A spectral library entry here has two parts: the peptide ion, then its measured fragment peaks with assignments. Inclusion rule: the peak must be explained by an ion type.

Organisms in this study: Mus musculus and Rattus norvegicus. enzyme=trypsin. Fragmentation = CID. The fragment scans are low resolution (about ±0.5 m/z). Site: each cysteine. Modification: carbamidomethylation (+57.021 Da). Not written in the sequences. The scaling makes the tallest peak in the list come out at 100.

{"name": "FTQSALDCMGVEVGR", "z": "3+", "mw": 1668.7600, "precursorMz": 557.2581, "productMz": [232.04,331.19,442.26,454.32,460.21,461.24,507.22,511.81,518.17,527.62,606.00,616.36,617.41,630.27,648.32,649.40,711.52,719.74,763.40,923.31,924.42,1111.52,1112.54], "RelativeIntensity": [13,22,7,21,99,18,9,100,10,17,36,81,28,16,49,14,9,12,11,13,9,20,9], "ion": ["y(2)","y(3)","y(4)-H2O","y(8)^2+","y(4)","y(4) isotope","a(5)","y(9)^2+","b(5)-NH3","b(9)^2+","b(11)^2+","y(6)","y(6) isotope","b(6)-H2O","b(6)","b(6) isotope","y(13)^2+","b(13)^2+","b(7)","b(8)","b(8) isotope","b(10)","b(10) isotope"]}
Match probability: 99%

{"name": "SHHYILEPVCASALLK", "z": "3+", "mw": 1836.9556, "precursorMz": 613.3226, "productMz": [440.69,479.79,489.25,531.37,538.82,544.35,638.18,639.23,654.44,739.03,744.35,751.41,752.43,762.39,763.48,789.84,861.42,880.42,881.48,958.54,1076.62], "RelativeIntensity": [35,100,27,10,27,4,13,3,5,3,2,15,3,56,7,4,9,47,7,30,4], "ion": ["b(7)^2+","y(9)^2+","b(8)^2+","y(5)","b(9)^2+ or y(14)^3+","y(10)^2+","b(5)","b(5) isotope","b(11)^2+","y(13)^2+","y(7)-H2O","b(6)","b(6) isotope","y(7)","y(7) isotope","b(14)^2+","y(8)","b(7)","b(7) isotope","y(9)","b(9)"]}
Match probability: 99%

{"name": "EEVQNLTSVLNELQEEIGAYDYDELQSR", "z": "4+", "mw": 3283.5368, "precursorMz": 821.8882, "productMz": [262.15,390.20,503.20,594.91,600.22,632.34,695.33,713.40,715.42,747.37,748.31,864.24,883.36,901.48,908.51,910.40,911.36,919.60,928.56,964.77,985.10,1000.42,1013.75,1025.39,1026.52,1029.72,1049.30,1086.74,1113.71,1114.72,1142.97,1236.38], "RelativeIntensity": [11,22,28,24,12,27,26,20,13,61,20,12,13,12,28,62,11,12,26,49,29,33,23,64,28,16,23,100,16,14,17,19], "ion": ["y(2)","y(3)","y(4)","y(9)^2+","b(5)","y(5)","b(6)-H2O","b(6)","y(12)^2+","y(6)","y(6) isotope","b(15)^2+","b(8)-H2O","b(8)","y(15)^2+","y(7)","y(7) isotope","b(16)-H2O^2+","b(16)^2+","y(16)^2+","b(17)^2+","b(9)","b(18)^2+","y(8)","y(8) isotope","y(17)^2+","b(19)^2+","y(18)^2+","b(10)","b(10) isotope","y(19)^2+","y(21)^2+"]}
Match probability: 99%

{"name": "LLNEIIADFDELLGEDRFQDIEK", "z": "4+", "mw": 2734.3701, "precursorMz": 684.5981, "productMz": [583.25,584.27,590.43,618.86,694.02,696.41,731.98,750.50,767.47,796.35,853.86,882.46,883.49,927.53,985.13,1020.70,1273.72,1274.87,1386.74,1387.79], "RelativeIntensity": [9,2,9,100,8,7,15,12,4,11,25,13,4,9,16,12,7,4,7,3], "ion": ["b(5)","b(5) isotope","y(9)^2+","y(15)^3+ or y(10)^2+","b(12)^2+","b(6)","y(12)^2+","b(13)^2+ or b(7)-NH3","b(7)","y(13)^2+","y(14)^2+","b(8)","b(8) isotope","y(15)^2+","y(16)^2+","y(17)^2+","b(11)","b(11) isotope","b(12)","b(12) isotope"]}
Match probability: 99%